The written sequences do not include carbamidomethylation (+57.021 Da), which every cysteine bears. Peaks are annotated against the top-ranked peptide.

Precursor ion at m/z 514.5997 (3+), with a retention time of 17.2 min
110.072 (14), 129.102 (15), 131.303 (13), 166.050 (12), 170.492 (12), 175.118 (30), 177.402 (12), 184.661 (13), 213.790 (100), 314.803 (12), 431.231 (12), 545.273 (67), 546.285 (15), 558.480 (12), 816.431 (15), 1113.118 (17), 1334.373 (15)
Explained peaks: imm. H (110.072); y1 (175.118); y3 (431.231); y4 (545.273); y7 (816.431)
Possible peptides:
- KHSEIMGTINQQR (prob. 0.90)
Modified residues: none; Calculated monoisotopic mass: 1540.7780 Da; Share of listed intensity explained: 36%; Cleavages seen: 4 of 12; Protein match: Cell wall synthesis protein Wag31 (wag31, P9WMU1); Protein positions: 190-202; Order not fixed by the main ion series: K1-M6, G7-I9

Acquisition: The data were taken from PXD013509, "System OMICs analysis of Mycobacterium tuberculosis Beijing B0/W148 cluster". The sample comes from Mycobacterium tuberculosis. Recorded for this sample: material: cells; medium: Middlebrook 7H9 with OADC; extract: whole-cell lysate, in-gel trypsin digest. Protease: trypsin. Instrument | Q Exactive.